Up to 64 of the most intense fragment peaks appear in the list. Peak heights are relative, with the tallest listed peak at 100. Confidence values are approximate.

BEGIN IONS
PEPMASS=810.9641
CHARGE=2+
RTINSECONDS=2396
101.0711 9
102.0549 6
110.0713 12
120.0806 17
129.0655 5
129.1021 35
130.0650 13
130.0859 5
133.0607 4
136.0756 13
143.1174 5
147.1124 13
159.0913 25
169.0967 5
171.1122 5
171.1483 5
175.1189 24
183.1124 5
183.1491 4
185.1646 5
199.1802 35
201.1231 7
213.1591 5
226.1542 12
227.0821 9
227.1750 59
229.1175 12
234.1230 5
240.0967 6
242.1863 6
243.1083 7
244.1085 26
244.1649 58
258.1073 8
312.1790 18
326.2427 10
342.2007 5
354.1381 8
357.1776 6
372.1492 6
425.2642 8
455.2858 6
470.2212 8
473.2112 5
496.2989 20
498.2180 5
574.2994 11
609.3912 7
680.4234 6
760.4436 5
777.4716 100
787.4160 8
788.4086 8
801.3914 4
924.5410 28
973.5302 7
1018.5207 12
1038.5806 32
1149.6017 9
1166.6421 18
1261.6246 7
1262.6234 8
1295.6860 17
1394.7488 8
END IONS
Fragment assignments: immonium Q 101.0711, immonium E 102.0549, immonium H 110.0713, immonium F 120.0806, internal PA 169.0967, y(1)+ 175.1189, internal LV-CO 185.1646, a(2)+ 199.1802, internal VE-CO 201.1231, internal LV 213.1591, b(2)+ 227.1750, internal VE 229.1175, internal EQ-H2O 240.0967, internal QN 243.1083, internal EQ 258.1073, y(2)+ 312.1790, b(3)+ 326.2427, internal LVE 342.2007, internal EQN-H2O 354.1381, internal VEQ 357.1776, internal EQN 372.1492, y(3)+ 425.2642, b(4)+ 455.2858, y(4)+ 496.2989, y(6)+ 680.4234, y(7)-NH3+ 760.4436, y(7)+ 777.4716, y(8)+ 924.5410, y(9)+ 1038.5806, y(10)+ 1166.6421, y(11)+ 1295.6860, y(12)+ 1394.7488
Proposed peptide: LLVEQNFPAIAIHR - confident
Modified residues: none; Chemical formula: C75H121N21O19; Theoretical neutral mass: 1619.9148 Da; Precursor error: -0.7 ppm; Matched intensity: 60%; Bond coverage: 11 of 13; Neutral mass: 1619.914 Da; Order taken from the database: A9-I10

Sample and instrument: Sample source (organism): Homo sapiens. Sample conditions: run type: fraction series; strain: HCCLM3; material: cells; health: hepatocellular carcinoma; method: Q Exactive, data-dependent LC-MS/MS. Precursor fragmentation: HCD.